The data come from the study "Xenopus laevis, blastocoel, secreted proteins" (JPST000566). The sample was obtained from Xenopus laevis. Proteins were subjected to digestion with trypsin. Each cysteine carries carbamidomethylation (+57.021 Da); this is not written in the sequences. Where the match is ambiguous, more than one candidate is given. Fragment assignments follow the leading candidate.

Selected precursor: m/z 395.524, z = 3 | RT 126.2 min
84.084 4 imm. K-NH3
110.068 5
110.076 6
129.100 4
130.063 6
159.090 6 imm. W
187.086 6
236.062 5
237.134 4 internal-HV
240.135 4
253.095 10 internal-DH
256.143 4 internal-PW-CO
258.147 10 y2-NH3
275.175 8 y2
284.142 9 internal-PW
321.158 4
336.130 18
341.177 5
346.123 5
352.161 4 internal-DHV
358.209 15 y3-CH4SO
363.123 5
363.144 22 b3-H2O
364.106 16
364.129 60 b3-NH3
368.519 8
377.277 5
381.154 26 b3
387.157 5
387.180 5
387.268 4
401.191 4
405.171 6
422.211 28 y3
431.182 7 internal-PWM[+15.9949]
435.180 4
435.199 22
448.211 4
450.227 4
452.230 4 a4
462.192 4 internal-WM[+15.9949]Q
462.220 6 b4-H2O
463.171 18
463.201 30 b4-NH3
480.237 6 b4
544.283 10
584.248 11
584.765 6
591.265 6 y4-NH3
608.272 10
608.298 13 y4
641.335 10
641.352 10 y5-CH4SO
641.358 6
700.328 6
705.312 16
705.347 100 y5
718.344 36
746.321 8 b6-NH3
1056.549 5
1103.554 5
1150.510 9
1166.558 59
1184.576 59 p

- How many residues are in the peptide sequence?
  Peptide length = 9 residues.

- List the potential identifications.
  #1 QDHVPWM[+15.9949]QK - firm